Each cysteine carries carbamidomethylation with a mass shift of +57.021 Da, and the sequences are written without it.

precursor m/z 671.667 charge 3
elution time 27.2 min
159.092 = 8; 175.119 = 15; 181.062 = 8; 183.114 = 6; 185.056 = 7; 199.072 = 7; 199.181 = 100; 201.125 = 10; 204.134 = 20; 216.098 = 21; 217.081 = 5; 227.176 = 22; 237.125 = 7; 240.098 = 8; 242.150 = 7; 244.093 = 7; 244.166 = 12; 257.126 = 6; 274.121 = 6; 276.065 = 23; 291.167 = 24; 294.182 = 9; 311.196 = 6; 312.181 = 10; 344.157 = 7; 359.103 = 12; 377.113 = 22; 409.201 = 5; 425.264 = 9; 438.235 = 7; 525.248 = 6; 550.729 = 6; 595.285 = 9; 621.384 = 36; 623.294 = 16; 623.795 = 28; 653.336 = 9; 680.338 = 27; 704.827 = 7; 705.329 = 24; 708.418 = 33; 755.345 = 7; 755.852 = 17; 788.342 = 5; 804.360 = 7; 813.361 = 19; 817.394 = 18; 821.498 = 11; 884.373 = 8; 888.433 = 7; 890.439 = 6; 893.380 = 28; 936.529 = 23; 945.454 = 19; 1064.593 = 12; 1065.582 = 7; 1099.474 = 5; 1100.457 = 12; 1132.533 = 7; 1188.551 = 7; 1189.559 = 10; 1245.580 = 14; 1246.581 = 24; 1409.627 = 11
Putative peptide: SQQQADGSFQDLSPVIHR
Probability correct: 99%
Modifications: none; Elemental formula: C85H133N27O30; Matched intensity: 23%; Cleavages seen: 10 of 17; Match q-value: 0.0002; Precursor neutral mass: 2011.979 Da; Termini: one end was not made by the enzyme; Residues the ladder does not order: S1-Q2, Q4-F9, P14-V15
Peak annotations: 175.119 y1; 199.072 b2-NH3; 216.098 b2; 244.093 internal ADG; 311.196 y5++; 312.181 y2; 344.157 b3; 425.264 y3; 525.248 b5-H2O; 621.384 y5; 708.418 y6; 821.498 y7; 890.439 y16-H2O++; 936.529 y8; 1064.593 y9

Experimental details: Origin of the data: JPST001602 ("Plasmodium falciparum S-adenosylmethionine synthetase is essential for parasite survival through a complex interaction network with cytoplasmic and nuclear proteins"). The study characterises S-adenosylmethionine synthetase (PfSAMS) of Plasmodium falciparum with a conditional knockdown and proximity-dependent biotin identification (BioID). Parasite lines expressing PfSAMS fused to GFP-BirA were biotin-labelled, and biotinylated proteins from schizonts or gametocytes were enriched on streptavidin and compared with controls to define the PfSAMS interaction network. Sample conditions: organism: Plasmodium falciparum; strain: NF54; extract: streptavidin pull-down of biotinylated proteins; method: nanoLC-MS/MS Orbitrap Exploris 480 DDA positive mode. Digestion protease: trypsin. For these spectra the fragmentation method was HCD.